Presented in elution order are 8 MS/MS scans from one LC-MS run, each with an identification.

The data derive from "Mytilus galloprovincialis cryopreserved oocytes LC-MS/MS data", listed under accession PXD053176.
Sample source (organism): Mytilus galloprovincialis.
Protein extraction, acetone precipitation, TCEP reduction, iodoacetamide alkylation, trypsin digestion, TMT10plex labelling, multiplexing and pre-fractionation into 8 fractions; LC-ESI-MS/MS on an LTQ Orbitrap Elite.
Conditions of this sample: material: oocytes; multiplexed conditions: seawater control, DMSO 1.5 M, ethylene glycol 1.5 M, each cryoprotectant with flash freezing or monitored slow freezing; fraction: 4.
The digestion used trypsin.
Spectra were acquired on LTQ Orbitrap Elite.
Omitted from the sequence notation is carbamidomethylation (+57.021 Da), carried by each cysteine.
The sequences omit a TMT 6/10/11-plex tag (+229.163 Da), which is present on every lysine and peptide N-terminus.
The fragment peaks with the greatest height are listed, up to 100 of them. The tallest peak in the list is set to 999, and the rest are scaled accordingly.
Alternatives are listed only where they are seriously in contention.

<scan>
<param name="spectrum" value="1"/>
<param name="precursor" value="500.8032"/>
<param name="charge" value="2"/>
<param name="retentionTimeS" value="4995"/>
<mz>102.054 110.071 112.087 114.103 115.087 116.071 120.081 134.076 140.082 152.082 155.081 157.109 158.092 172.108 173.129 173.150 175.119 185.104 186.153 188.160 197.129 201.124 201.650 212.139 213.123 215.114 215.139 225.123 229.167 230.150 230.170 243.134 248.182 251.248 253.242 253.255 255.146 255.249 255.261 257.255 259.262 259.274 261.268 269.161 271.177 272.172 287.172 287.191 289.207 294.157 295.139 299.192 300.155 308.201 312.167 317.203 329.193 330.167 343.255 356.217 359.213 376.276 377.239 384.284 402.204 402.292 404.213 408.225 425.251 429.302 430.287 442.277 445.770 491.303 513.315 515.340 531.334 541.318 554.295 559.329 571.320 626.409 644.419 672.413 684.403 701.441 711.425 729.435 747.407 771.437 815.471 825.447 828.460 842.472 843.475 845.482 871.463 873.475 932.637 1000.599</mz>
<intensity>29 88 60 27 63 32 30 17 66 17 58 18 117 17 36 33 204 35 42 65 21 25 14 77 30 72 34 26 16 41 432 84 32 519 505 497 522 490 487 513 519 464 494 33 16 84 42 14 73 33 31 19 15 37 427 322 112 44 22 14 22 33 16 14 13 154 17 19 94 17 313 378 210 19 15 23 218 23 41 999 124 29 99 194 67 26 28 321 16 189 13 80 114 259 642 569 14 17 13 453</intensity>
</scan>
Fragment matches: 175.119 [y1 +R], 272.172 [y2 +P], 329.193 [y3 +G], 442.277 [y4 +L], 571.320 [y5 +E], 684.403 [y6 +I], 317.203 [b1 +S], 430.287 [b2 +I], 559.329 [b3 +E], 672.413 [b4 +L], 729.435 [b5 +G], 157.109 [y1-H2O], 158.092 [y1-NH3], 255.146 [y2-NH3], 312.167 [y3-NH3], 425.251 [y4-NH3], 554.295 [y5-NH3], 541.318 [b3-H2O], 711.425 [b5-H2O], 289.207 [a1], 402.292 [a2], 531.334 [a3], 644.419 [a4], 701.441 [a5], 1000.599 [precursor], 300.155 [int. ELG], 356.217 [int. IEL], 102.054 [imm. E], 112.087 [imm. R-NH3], 230.170 [cleaved tag]
Match: SIELGPR
Match confidence: secure, 99%
Chemical formula: C41[13C]4H78N11[15N]O13
Bond coverage: 6 of 6
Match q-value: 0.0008
Protein: SURF1-like protein (MGAL_10B028899, A0A8B6D316)
Residues: 114-120

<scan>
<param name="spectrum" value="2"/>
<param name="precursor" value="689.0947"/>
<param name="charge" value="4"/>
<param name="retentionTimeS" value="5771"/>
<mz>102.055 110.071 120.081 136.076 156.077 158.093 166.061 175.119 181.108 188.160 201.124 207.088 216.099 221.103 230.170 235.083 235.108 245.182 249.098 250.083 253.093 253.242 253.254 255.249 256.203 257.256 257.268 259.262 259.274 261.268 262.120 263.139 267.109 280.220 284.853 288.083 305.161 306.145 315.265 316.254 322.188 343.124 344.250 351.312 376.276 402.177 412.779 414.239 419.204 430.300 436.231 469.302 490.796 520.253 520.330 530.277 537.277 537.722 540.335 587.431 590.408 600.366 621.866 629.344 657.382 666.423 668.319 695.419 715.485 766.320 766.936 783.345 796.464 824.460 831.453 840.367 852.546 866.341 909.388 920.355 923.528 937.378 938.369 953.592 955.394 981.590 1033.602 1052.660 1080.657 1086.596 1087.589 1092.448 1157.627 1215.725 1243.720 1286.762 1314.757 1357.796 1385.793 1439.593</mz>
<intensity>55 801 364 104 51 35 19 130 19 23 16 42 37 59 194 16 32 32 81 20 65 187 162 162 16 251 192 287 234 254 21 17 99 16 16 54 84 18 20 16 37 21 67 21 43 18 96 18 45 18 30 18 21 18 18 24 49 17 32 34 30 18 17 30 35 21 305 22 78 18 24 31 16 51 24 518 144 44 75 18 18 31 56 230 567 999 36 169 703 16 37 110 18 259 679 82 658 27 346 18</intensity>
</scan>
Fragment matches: 175.119 [y1 +R], 322.188 [y2 +F], 436.231 [y3 +N], 537.277 [y4 +T], 668.319 [y5 +M], 783.345 [y6 +D], 840.367 [y7 +G], 587.431 [b1 +K], 715.485 [b2 +Q], 852.546 [b3 +H], 284.853 [b3^3+], 981.590 [b4 +E], 1080.657 [b5 +V], 1243.720 [b6 +Y], 1314.757 [b7 +A], 1385.793 [b8 +A], 766.936 [b9^2+ +F], 831.453 [b10^2+ +E], 158.093 [y1-NH3], 305.161 [y2-NH3], 419.204 [y3-NH3], 520.253 [y4-NH3], 766.320 [y6-NH3], 937.378 [y8-NH3], 537.722 [y9-NH3^2+], 953.592 [a4], 1052.660 [a5], 1215.725 [a6], 1286.762 [a7], 1357.796 [a8], 216.099 [int. TN], 235.108 [int. YA], 249.098 [int. HE-H2O], 262.120 [int. NF], 263.139 [int. VY], 267.109 [int. HE], 306.145 [int. YAA], 102.055 [imm. E], 110.071 [imm. H], 120.081 [imm. F], 136.076 [imm. Y], 230.170 [cleaved tag]
Match: KQHEVYAAFEHNGDMTNFR isolated at M+1
Match confidence: probable, 90%
Chemical formula: C116[13C]8H184N32[15N]2O35S
Bond coverage: 17 of 18

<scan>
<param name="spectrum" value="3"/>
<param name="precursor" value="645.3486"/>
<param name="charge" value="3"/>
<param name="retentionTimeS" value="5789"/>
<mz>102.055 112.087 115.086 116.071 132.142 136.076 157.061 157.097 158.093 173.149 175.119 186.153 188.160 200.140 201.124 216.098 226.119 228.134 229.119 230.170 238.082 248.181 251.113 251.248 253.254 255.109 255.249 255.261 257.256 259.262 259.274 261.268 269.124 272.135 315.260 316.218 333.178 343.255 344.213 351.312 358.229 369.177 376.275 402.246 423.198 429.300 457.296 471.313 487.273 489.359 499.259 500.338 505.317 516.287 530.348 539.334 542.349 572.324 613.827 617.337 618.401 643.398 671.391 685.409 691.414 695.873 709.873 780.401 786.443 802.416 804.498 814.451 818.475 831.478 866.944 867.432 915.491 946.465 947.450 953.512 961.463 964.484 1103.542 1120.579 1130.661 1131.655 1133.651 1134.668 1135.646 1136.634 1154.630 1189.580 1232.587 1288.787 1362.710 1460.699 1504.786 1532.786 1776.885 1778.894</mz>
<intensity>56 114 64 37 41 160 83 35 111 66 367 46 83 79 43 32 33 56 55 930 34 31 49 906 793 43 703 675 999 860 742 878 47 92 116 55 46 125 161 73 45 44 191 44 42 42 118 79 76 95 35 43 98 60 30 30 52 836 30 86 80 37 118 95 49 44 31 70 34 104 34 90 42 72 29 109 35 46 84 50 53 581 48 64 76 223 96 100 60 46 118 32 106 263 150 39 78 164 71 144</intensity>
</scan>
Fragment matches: 175.119 [y1 +R], 402.246 [y3 +LN], 516.287 [y4 +N], 617.337 [y5 +T], 780.401 [y6 +Y], 867.432 [y7 +S], 964.484 [y8 +P], 1120.579 [y9 +R], 1362.710 [y11 +IE], 344.213 [b1 +N], 457.296 [b2 +L], 572.324 [b3 +D], 685.409 [b4 +I], 814.451 [b5 +E], 1154.630 [b8 +RPS], 709.873 [b10^2+ +YT], 1532.786 [b11 +N], 158.093 [y1-NH3], 272.135 [y2-NH3], 499.259 [y4-NH3], 946.465 [y8-H2O], 947.450 [y8-NH3], 1460.699 [y12-NH3], 1136.634 [b8-H2O], 316.218 [a1], 429.300 [a2], 1504.786 [a11], 102.055 [imm. E], 112.087 [imm. R-NH3], 136.076 [imm. Y], 230.170 [cleaved tag]
Match: NLDIERPSYTNLNR
Match confidence: secure, 99%
Chemical formula: C80[13C]4H137N24[15N]O27
Bond coverage: 12 of 13
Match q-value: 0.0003
Protein: Tubulin alpha chain (MGAL_10B047033, A0A8B6C3H9)
Residues: 217-230

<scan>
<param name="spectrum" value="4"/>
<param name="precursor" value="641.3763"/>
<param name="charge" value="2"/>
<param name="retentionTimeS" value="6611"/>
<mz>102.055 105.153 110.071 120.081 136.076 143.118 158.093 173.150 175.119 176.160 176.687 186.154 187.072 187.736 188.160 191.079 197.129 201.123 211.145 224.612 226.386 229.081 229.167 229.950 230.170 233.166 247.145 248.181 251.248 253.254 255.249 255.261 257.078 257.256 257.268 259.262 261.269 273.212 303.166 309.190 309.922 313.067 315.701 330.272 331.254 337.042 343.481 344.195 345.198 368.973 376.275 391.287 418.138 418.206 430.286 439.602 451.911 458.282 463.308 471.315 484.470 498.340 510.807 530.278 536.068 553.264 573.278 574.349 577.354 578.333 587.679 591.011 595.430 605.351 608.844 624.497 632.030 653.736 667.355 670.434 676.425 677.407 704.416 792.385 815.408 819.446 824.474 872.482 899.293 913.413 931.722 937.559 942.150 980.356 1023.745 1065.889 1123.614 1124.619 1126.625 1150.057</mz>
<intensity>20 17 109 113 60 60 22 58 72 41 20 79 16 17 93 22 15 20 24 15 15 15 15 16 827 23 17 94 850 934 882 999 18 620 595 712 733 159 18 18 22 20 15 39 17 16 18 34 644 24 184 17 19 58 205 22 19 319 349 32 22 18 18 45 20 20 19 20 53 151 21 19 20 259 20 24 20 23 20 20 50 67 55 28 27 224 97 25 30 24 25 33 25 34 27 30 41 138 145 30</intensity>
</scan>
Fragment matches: 376.275 [y1 +K], 463.308 [y2 +S], 578.333 [y3 +D], 677.407 [y4 +V], 824.474 [y5 +F], 937.559 [y6 +I], 345.198 [b1 +D], 458.282 [b2 +I], 605.351 [b3 +F], 704.416 [b4 +V], 819.446 [b5 +D], 430.286 [a2], 577.354 [a3], 676.425 [a4], 120.081 [imm. F], 230.170 [cleaved tag]
Match: DIFVDSK
Match confidence: secure, 99%
Chemical formula: C53[13C]8H98N10[15N]2O17
Bond coverage: 6 of 6
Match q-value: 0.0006

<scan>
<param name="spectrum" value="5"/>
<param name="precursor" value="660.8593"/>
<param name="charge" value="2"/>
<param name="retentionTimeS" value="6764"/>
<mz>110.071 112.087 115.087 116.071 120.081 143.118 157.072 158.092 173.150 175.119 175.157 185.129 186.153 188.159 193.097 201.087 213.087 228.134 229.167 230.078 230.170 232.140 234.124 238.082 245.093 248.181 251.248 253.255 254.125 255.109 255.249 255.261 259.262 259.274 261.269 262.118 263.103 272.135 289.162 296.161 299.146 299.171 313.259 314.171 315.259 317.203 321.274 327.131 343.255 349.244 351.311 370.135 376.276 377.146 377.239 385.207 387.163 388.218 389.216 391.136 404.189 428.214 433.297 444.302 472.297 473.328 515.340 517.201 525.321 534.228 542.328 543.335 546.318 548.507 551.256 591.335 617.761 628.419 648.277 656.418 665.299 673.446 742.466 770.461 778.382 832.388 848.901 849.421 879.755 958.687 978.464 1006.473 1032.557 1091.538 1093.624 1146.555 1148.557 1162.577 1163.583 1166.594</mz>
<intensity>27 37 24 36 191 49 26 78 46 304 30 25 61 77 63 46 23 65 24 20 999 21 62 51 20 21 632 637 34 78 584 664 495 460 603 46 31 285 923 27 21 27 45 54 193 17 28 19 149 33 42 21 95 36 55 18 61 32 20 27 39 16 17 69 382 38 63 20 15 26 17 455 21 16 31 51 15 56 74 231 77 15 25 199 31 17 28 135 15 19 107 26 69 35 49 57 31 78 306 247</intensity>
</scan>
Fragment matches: 175.119 [y1 +R], 289.162 [y2 +N], 404.189 [y3 +D], 551.256 [y4 +F], 665.299 [y5 +N], 778.382 [y6 +I], 849.421 [y7 +A], 978.464 [y8 +E], 343.255 [b1 +I], 472.297 [b2 +E], 543.335 [b3 +A], 656.418 [b4 +I], 770.461 [b5 +N], 1032.557 [b7 +FD], 158.092 [y1-NH3], 272.135 [y2-NH3], 387.163 [y3-NH3], 534.228 [y4-NH3], 648.277 [y5-NH3], 832.388 [y7-NH3], 525.321 [b3-H2O], 315.259 [a1], 444.302 [a2], 515.340 [a3], 628.419 [a4], 742.466 [a5], 296.161 [int. EAI-H2O], 299.171 [int. AIN], 314.171 [int. EAI], 377.146 [int. NFD], 428.214 [int. EAIN], 112.087 [imm. R-NH3], 120.081 [imm. F], 230.170 [cleaved tag]
Match: IEAINFDNR
Match confidence: secure, 99%
Chemical formula: C55[13C]4H94N15[15N]O18
Bond coverage: 8 of 8
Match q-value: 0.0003
Protein: Neuronal cell adhesion molecule (MGAL_10B040741, A0A8B6CBW5)
Residues: 155-163

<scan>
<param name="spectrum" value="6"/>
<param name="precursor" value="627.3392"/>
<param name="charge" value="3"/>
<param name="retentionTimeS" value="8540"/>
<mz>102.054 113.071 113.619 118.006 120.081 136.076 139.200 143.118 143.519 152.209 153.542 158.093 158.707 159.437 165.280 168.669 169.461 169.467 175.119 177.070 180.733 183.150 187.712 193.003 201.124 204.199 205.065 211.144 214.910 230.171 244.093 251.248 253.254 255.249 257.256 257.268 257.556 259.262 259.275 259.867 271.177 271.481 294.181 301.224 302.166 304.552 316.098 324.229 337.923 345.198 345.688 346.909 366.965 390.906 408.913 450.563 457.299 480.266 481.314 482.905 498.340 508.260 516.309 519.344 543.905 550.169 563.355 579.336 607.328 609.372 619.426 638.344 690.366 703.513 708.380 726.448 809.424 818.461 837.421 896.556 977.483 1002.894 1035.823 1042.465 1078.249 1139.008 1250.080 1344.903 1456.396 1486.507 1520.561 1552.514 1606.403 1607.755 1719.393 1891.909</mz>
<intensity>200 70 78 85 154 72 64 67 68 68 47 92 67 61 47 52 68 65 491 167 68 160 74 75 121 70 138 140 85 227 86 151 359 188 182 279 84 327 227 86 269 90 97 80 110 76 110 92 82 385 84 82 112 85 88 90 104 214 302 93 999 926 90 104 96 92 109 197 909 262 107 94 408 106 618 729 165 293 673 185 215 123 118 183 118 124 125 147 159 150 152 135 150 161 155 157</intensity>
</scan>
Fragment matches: 175.119 [y1 +R], 498.340 [y4 +PLL], 726.448 [y6 +VE], 896.556 [y8 +GI], 345.198 [b1 +D], 508.260 [b2 +Y], 607.328 [b3 +V], 708.380 [b4 +T], 837.421 [b5 +E], 158.093 [y1-NH3], 271.177 [y2-NH3], 481.314 [y4-NH3], 609.372 [y5-H2O], 690.366 [b4-H2O], 977.483 [b7-CH4SO], 480.266 [a2], 579.336 [a3], 809.424 [a5], 177.070 [int. M[Oxidation]G-CO], 183.150 [int. PL-CO], 201.124 [int. VT], 205.065 [int. M[Oxidation]G], 211.144 [int. PL], 324.229 [int. PLL], 102.054 [imm. E], 136.076 [imm. Y], 230.171 [cleaved tag]
Match: DYVTEM[Oxidation]GIVEPLLR
Match confidence: secure, 99%
Chemical formula: C81[13C]4H139N18[15N]O26S
Bond coverage: 9 of 13
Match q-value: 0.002
Protein: Importin subunit alpha (MGAL_10B076265, A0A8B6CGX8)
Residues: 192-205

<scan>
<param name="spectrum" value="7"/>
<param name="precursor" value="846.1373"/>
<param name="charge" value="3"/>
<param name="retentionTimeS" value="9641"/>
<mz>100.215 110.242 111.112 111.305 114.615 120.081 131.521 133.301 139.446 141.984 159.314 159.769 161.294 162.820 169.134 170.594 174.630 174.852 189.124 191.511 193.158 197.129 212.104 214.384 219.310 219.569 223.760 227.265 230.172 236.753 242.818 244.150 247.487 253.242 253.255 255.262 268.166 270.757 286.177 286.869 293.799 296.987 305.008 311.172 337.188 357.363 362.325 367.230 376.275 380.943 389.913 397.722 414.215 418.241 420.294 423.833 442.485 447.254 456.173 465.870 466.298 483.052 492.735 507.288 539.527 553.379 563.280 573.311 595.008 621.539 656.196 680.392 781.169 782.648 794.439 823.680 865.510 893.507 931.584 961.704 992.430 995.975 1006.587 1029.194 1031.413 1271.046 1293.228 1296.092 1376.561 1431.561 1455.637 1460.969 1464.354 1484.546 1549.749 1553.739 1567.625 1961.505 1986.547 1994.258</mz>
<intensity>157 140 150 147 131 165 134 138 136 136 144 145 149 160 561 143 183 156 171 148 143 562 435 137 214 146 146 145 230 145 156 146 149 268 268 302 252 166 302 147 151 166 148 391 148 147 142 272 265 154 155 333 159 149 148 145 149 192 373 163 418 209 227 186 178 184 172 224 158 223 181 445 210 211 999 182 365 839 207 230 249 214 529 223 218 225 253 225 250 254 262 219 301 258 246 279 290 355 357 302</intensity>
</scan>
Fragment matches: 189.124 [y2 +VA], 286.177 [y3 +P], 865.510 [y9], 367.230 [b1 +H], 466.298 [b2 +V], 680.392 [b4 +VD], 794.439 [b5 +N], 397.722 [b5^2+], 893.507 [b6 +V], 447.254 [b6^2+], 1006.587 [b7 +I], 268.166 [y3-H2O], 311.172 [int. PNV], 456.173 [int. PDNE], 230.172 [cleaved tag]
Match: HVVDNVIPDNEIPNVVPVAPVA
Match confidence: probable, 90%
Chemical formula: C112[13C]4H187N28[15N]O34
Bond coverage: 9 of 21
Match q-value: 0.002
Protein: Uncharacterized protein (MGAL_10B049627, A0A8B6C2K6)
Residues: 326-347

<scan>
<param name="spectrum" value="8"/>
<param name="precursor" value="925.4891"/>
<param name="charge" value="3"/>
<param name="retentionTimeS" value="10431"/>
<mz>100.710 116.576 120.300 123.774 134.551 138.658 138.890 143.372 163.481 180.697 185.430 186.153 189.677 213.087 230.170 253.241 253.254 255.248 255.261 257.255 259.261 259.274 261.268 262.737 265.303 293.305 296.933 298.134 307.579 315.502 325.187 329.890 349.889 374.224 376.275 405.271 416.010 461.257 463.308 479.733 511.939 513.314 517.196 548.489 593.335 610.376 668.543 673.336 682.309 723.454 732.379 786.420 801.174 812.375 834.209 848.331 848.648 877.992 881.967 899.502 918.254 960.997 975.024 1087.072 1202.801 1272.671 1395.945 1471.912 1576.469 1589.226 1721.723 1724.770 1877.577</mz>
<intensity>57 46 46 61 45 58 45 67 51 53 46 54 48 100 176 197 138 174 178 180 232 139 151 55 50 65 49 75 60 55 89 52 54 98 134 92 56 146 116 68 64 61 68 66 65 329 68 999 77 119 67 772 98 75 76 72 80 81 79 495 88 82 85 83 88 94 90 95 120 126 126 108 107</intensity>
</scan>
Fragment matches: 376.275 [y1 +K], 463.308 [y2 +S], 610.376 [y3 +F], 723.454 [y4 +I], 374.224 [b2 +SG], 461.257 [b3 +S], 673.336 [b5 +PD], 786.420 [b6 +I], 899.502 [b7 +L], 230.170 [cleaved tag]
Match: SGSPDILQTVTTAEDGSYIFSK
Match confidence: probable, 90%
Chemical formula: C117[13C]8H198N26[15N]2O42
Bond coverage: 9 of 21
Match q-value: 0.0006
Protein: Uncharacterized protein (MGAL_10B093466, A0A8B6BXC1)
Residues: 145-166